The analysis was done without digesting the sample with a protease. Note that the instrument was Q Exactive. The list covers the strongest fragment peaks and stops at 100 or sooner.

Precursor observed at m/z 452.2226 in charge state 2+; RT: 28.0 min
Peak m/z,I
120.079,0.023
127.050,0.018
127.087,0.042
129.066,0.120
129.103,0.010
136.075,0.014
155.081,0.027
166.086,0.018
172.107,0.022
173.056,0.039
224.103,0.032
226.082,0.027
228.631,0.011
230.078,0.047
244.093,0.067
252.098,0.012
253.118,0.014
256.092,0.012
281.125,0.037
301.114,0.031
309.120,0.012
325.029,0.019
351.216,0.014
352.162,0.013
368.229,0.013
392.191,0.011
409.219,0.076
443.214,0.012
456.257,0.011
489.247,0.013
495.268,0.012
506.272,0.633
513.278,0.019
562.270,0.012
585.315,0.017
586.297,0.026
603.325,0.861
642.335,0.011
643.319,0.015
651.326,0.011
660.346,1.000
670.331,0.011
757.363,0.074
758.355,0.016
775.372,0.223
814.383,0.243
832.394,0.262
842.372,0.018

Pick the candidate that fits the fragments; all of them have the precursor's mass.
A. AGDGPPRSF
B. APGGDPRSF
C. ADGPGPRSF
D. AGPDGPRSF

A.

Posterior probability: 99%
Peak identities: 120.08 imm(F) | 127.09 GP-CO internal | 129.07 b2 | 155.08 GP internal | 166.09 y1 | 173.06 GD internal | 226.08 b3-H2O | 230.08 GDG internal | 244.09 b3 | 253.12 y2 | 301.11 b4 | 351.22 PPR internal | 392.19 y3-NH3 | 409.22 y3 | 443.21 precursor-H2O++ | 489.25 y4-NH3 | 506.27 y4 | 585.32 y5-H2O | 586.30 y5-NH3 | 603.33 y5 | 642.34 y6-H2O | 643.32 y6-NH3 | 651.33 b7 | 660.35 y6 | 757.36 y7-H2O | 775.37 y7 | 814.38 y8-H2O | 832.39 y8